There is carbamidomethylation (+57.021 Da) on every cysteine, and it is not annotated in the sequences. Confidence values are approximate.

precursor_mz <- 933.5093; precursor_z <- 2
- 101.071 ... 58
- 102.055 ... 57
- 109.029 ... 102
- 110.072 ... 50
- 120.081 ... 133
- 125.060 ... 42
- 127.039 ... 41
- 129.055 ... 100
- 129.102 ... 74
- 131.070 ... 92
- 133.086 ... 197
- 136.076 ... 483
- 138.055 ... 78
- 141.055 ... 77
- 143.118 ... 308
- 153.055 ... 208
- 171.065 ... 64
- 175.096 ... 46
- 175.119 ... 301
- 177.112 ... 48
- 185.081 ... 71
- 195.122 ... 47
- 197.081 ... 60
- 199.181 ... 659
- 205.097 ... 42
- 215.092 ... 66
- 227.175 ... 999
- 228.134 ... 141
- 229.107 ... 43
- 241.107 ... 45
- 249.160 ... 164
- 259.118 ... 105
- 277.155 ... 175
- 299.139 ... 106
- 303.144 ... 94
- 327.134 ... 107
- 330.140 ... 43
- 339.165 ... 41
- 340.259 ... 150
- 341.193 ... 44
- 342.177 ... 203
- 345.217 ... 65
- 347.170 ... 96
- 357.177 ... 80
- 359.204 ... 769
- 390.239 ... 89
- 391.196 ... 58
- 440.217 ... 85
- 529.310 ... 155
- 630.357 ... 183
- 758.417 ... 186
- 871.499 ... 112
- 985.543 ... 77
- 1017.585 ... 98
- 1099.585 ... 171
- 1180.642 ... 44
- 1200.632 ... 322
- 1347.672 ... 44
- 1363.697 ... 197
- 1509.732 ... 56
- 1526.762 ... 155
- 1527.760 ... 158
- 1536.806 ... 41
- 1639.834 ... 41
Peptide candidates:
1. LLIYYTNNLQTGIPSR | 99%
Monoisotopic mass: 1865.0047 Da
Precursor error: -0.3 ppm
Bond coverage: 12 of 15
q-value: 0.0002
Source protein: Ig-like domain-containing protein (A0ABK0L674)
Species: Rattus norvegicus
Order taken from the database: G12-I13, P14-S15
Annotation:
- 101.071 ... 58 [Q immonium]
- 102.055 ... 57 [?]
- 109.029 ... 102 [?]
- 110.072 ... 50 [?]
- 120.081 ... 133 [?]
- 125.060 ... 42 [?]
- 127.039 ... 41 [?]
- 129.055 ... 100 [?]
- 129.102 ... 74 [?]
- 131.070 ... 92 [?]
- 133.086 ... 197 [?]
- 136.076 ... 483 [Y immonium]
- 138.055 ... 78 [?]
- 141.055 ... 77 [?]
- 143.118 ... 308 [?]
- 153.055 ... 208 [?]
- 171.065 ... 64 [?]
- 175.096 ... 46 [?]
- 175.119 ... 301 [y1]
- 177.112 ... 48 [?]
- 185.081 ... 71 [?]
- 195.122 ... 47 [?]
- 197.081 ... 60 [?]
- 199.181 ... 659 [a2]
- 205.097 ... 42 [?]
- 215.092 ... 66 [?]
- 227.175 ... 999 [b2]
- 228.134 ... 141 [internal NL]
- 229.107 ... 43 [?]
- 241.107 ... 45 [?]
- 249.160 ... 164 [internal IY-CO]
- 259.118 ... 105 [?]
- 277.155 ... 175 [internal IY]
- 299.139 ... 106 [internal YY-CO]
- 303.144 ... 94 [?]
- 327.134 ... 107 [internal YY]
- 330.140 ... 43 [internal TNN]
- 339.165 ... 41 [?]
- 340.259 ... 150 [b3]
- 341.193 ... 44 [y3-H2O]
- 342.177 ... 203 [y3-NH3]
- 345.217 ... 65 [?]
- 347.170 ... 96 [?]
- 357.177 ... 80 [?]
- 359.204 ... 769 [y3]
- 390.239 ... 89 [internal LIY]
- 391.196 ... 58 [?]
- 440.217 ... 85 [internal IYY]
- 529.310 ... 155 [y5]
- 630.357 ... 183 [y6]
- 758.417 ... 186 [y7]
- 871.499 ... 112 [y8]
- 985.543 ... 77 [y9]
- 1017.585 ... 98 [?]
- 1099.585 ... 171 [y10]
- 1180.642 ... 44 [?]
- 1200.632 ... 322 [y11]
- 1347.672 ... 44 [?]
- 1363.697 ... 197 [y12]
- 1509.732 ... 56 [y13-NH3]
- 1526.762 ... 155 [y13]
- 1527.760 ... 158 [y13 M+1]
- 1536.806 ... 41 [?]
- 1639.834 ... 41 [y14]

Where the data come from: Origin (species): Rattus norvegicus. Scent marks, urine or clitoral gland extracts diluted in 25 mM ammonium bicarbonate, in-solution trypsin digestion; nanoLC C18 (50 cm) 3-40% acetonitrile gradient, Q Exactive or Q Exactive HF, DDA top-10 HCD, label-free quantification. Experimental condition: method: nanoLC-MS/MS, data-dependent acquisition, label-free. Enzyme used for proteolysis: trypsin.